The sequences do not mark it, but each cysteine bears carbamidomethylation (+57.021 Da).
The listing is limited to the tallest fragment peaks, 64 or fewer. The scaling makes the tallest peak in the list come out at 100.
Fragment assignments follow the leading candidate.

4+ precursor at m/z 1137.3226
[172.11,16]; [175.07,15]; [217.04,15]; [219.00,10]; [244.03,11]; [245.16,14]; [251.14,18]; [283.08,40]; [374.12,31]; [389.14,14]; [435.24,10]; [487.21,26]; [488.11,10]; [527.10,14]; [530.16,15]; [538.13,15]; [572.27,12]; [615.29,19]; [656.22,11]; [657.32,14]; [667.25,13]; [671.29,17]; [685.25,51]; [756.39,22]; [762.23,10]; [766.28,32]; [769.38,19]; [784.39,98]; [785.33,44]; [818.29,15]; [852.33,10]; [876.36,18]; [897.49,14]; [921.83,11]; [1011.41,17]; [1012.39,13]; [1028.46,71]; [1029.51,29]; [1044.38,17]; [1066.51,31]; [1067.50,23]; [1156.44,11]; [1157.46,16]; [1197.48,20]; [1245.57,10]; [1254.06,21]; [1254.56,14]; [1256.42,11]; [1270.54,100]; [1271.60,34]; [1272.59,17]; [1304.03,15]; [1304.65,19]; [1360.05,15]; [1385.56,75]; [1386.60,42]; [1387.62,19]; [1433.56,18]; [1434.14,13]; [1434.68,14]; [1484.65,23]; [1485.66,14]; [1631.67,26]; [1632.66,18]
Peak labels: 175.07 -> y1 +R | 530.16 -> y4 +FAH | 818.29 -> y6 +CQ | 1028.46 -> y8 +PI | 1156.44 -> y9 +K | 1271.60 -> y10 +S[Formyl] | 1385.56 -> y11 +N | 1484.65 -> y12 +V | 1631.67 -> y13 +F | 1197.48 -> y19^2 | 1304.03 -> y21^2 +VL | 1360.05 -> y22^2 +L | 1433.56 -> y23^2 +F | 251.14 -> b2 +LH | 538.13 -> b5 +TDA | 685.25 -> b6 +F | 784.39 -> b7 +V | 1066.51 -> b10 +PGQ | 667.25 -> b6-H2O | 766.28 -> b7-H2O | 657.32 -> a6 | 756.39 -> a7 | 1011.41 -> y8-NH3 or y16^2 | 1254.06 -> y20^2 or b22-H2O^2 | 785.33 -> b7 M+1 | 1029.51 -> y8 M+1 | 1067.50 -> b10 M+1 | 1272.59 -> y10 M+1 | 1386.60 -> y11 M+1 | 1485.66 -> y12 M+1 | 1632.66 -> y13 M+1
Match: LHTDAFVPGQPFELQFLVLENEYQVFVNS[Formyl]KPICQFAHR, probability 70% / LHTDAFVPGQPFELQFLVLENEYQVFVNSK[Formyl]PICQFAHR, probability 20%
The peaks do not settle the modification site.

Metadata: Protease for the digest: trypsin. Tandem mass spectra were obtained by HCD. Fragment m/z values are accurate only to about 0.5.